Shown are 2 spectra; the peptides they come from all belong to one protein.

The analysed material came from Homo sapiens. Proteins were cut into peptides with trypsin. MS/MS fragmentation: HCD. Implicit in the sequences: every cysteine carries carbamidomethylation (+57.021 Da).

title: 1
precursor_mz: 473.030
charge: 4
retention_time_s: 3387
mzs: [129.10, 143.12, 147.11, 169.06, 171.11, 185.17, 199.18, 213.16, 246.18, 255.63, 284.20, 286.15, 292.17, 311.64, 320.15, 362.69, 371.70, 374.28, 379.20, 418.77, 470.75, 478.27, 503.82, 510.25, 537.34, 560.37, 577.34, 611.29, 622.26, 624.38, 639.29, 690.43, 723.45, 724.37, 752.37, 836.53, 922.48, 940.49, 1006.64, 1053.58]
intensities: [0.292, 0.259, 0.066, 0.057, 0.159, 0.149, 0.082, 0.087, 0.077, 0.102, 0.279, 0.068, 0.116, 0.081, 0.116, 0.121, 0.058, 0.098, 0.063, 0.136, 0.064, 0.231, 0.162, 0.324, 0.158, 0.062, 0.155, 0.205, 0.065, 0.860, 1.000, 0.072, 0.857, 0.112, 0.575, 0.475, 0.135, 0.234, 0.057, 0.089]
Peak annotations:
- y1, 147.11
- y2, 246.18
- y3, 374.28
- y4, 537.34
- y5, 624.38
- y6, 723.45
- y7, 836.53
- y7(2+), 418.77
- y9, 1006.64
- y9(2+), 503.82
- y10(2+), 560.37
- b9, 940.49
- b9(2+), 470.75
- b10, 1053.58
- y1-H2O, 129.10
- b2-H2O, 169.06
- b5-H2O, 510.25
- b5-H2O(2+), 255.63
- b6-H2O, 639.29
- b6-H2O(2+), 320.15
- b7-H2O, 752.37
- b9-H2O, 922.48
- int LG-CO, 143.12
- int LG, 171.11
- int IV-CO, 185.17
- int IV, 213.16
- int ILG, 284.20
- int RE, 286.15
- int YK, 292.17
- int SYK, 379.20
- int VSYK, 478.27
Proposed sequence: EGANREILGIIVSYKVK, secure

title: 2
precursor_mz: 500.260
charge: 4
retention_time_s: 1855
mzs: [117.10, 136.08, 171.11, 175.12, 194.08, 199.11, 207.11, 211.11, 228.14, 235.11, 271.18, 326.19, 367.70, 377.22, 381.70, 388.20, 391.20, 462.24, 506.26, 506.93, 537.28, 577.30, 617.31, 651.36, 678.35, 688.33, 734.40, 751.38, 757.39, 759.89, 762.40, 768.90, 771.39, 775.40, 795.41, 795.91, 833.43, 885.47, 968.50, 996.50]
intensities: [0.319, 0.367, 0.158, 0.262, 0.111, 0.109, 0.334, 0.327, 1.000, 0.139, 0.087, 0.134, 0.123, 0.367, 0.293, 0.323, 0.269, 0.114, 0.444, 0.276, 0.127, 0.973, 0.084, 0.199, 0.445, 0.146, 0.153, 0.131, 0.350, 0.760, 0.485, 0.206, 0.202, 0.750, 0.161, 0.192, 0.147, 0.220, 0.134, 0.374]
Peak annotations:
- y1, 175.12
- y3, 377.22
- y4, 506.26
- y5, 577.30
- y6, 678.35
- y7, 775.40
- y7(2+), 388.20
- y14(2+), 768.90
- b2, 228.14
- b3, 391.20
- b4, 462.24
- b6, 688.33
- y7-H2O, 757.39
- y14-H2O(2+), 759.89
- y15-H2O(2+), 795.41
- b2-NH3, 211.11
- int PT-CO, 171.11
- int PT, 199.11
- int YA-CO, 207.11
- int YA, 235.11
- int PERPG, 537.28
- imm Y, 136.08
- y15-H2O(2+) isotope, 795.91
Proposed sequence: VQYAPERPGPQPTAETTR, secure

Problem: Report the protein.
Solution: Beta-arrestin-1 (ARRB1, P49407).

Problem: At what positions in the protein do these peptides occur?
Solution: VQYAPERPGPQPTAETTR (171-188), EGANREILGIIVSYKVK (308-324).

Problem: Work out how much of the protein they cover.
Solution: 8% of the sequence (35 out of 418 residues).